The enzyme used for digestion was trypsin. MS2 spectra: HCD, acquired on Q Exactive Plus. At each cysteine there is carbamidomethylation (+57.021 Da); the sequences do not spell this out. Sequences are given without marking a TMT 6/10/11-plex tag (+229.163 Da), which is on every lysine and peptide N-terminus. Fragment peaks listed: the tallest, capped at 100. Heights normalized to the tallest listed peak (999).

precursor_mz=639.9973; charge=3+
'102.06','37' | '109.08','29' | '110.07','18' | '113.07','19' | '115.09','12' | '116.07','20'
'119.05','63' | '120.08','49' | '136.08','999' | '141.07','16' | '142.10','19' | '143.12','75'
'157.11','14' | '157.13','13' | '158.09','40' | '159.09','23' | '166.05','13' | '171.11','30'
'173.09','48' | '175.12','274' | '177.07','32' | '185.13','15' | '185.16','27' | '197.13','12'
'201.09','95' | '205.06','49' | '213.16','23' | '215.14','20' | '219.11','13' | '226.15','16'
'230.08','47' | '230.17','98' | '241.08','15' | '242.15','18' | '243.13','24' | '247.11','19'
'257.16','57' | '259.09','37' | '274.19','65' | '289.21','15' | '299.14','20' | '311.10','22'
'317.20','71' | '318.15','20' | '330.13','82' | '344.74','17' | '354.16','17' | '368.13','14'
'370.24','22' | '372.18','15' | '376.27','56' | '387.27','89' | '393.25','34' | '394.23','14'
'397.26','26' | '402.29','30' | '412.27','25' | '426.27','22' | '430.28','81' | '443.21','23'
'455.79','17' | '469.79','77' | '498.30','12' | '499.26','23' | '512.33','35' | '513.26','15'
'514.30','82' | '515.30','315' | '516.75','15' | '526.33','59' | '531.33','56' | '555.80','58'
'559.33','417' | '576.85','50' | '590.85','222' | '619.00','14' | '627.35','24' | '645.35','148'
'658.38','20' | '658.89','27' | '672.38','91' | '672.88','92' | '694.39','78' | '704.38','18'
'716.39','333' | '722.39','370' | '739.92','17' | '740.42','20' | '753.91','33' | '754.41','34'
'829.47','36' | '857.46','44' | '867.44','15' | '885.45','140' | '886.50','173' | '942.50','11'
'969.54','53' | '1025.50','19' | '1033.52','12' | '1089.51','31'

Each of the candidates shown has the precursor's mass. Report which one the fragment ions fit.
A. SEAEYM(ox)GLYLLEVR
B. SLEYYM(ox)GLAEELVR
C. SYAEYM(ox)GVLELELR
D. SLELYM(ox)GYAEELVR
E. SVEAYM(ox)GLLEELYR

Option B: SLEYYM(ox)GLAEELVR.

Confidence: 99%
Labelled peaks: immonium E = 102.06; immonium Y = 136.08; int. GL-CO = 143.12; y1-H2O+ = 157.11; int. LA-CO = 157.13; y1-NH3+ = 158.09; int. GL = 171.11; int. AE-CO = 173.09; y1+ = 175.12; int. M(ox)G-CO = 177.07; int. LA = 185.13; int. LV-CO = 185.16; int. AE = 201.09; int. M(ox)G = 205.06; int. LV = 213.16; int. LE-CO = 215.14; whole tag = 230.17; int. EE-H2O = 241.08; int. GLA = 242.15; int. LE = 243.13; y2-NH3+ = 257.16; int. EE = 259.09; y2+ = 274.19; a1+ = 289.21; int. YM(ox) = 311.10; b1+ = 317.20; int. M(ox)GL = 318.15; int. AEE = 330.13; int. EEL-H2O = 354.16; int. YM(ox)G = 368.13; y3-NH3+ = 370.24; int. EEL = 372.18; y3+ = 387.27; a2+ = 402.29; b2-H2O+ = 412.27; b2+ = 430.28; y4-H2O+ = 498.30; a3+ = 531.33; b3+ = 559.33; y5-H2O+ = 627.35; y5+ = 645.35; a4+ = 694.39; b4-H2O+ = 704.38; y6+ = 716.39; b4+ = 722.39; y7+ = 829.47; a5+ = 857.46; b5-H2O+ = 867.44; b5+ = 885.45; y8+ = 886.50; y9-CH4SO+ = 969.54; b7-CH4SO+ = 1025.50; b7+ = 1089.51